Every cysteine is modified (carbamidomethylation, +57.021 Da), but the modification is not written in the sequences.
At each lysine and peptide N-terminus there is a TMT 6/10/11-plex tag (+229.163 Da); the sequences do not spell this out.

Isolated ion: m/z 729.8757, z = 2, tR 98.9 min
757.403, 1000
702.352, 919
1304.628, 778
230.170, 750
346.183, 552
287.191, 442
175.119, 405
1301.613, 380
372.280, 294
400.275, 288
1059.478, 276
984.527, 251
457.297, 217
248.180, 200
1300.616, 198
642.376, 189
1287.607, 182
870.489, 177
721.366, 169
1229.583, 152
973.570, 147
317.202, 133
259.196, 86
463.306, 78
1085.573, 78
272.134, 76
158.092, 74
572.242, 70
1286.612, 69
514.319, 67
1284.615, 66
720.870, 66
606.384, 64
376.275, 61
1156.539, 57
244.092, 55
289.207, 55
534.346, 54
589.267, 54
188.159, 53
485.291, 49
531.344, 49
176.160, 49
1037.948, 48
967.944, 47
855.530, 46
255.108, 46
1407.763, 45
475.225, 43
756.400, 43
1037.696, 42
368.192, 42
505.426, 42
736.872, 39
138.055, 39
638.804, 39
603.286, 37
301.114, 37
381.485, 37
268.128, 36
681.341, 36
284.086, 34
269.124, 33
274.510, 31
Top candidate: GIGGQDLNEGNR - 0.99
Molecular formula: C56[13C]4H100N19[15N]O22
Mass error: -3.9 ppm
Share of listed intensity explained: 64%
Backbone bonds with an ion: 10 of 11
Source protein: Plastin-2 (LCP1, P13796)
Organism: Homo sapiens
Precursor neutral mass: 1457.737 Da
Ion assignments:
757.403, 1000 "b6"
702.352, 919 "y6"
1304.628, 778 "?"
230.170, 750 "whole tag"
346.183, 552 "y3"
287.191, 442 "b1"
175.119, 405 "y1"
1301.613, 380 "?"
372.280, 294 "a2"
400.275, 288 "b2"
1059.478, 276 "y10"
984.527, 251 "b8"
457.297, 217 "b3"
248.180, 200 "?"
1300.616, 198 "?"
642.376, 189 "b5"
1287.607, 182 "?"
870.489, 177 "b7"
721.366, 169 "precursor-NH3 2+"
1229.583, 152 "?"
973.570, 147 "?"
317.202, 133 "?"
259.196, 86 "a1"
463.306, 78 "?"
1085.573, 78 "?"
272.134, 76 "y2-NH3"
158.092, 74 "y1-NH3"
572.242, 70 "y5-NH3"
1286.612, 69 "?"
514.319, 67 "b4"
1284.615, 66 "?"
720.870, 66 "precursor-H2O 2+"
606.384, 64 "?"
376.275, 61 "?"
1156.539, 57 "?"
244.092, 55 "int(QD)"
289.207, 55 "?"
534.346, 54 "?"
589.267, 54 "y5"
188.159, 53 "?"
485.291, 49 "?"
531.344, 49 "?"
176.160, 49 "?"
1037.948, 48 "?"
967.944, 47 "?"
855.530, 46 "?"
255.108, 46 "?"
1407.763, 45 "?"
475.225, 43 "y4"
756.400, 43 "?"
1037.696, 42 "?"
368.192, 42 "?"
505.426, 42 "?"
736.872, 39 "?"
138.055, 39 "?"
638.804, 39 "?"
603.286, 37 "?"
301.114, 37 "int(GQD)"
381.485, 37 "?"
268.128, 36 "?"
681.341, 36 "?"
284.086, 34 "?"
269.124, 33 "?"
274.510, 31 "?"

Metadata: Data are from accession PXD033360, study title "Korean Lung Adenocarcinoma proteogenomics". Sampled organism(s): Homo sapiens. Proteins were digested with trypsin. Measured on Q Exactive (HCD).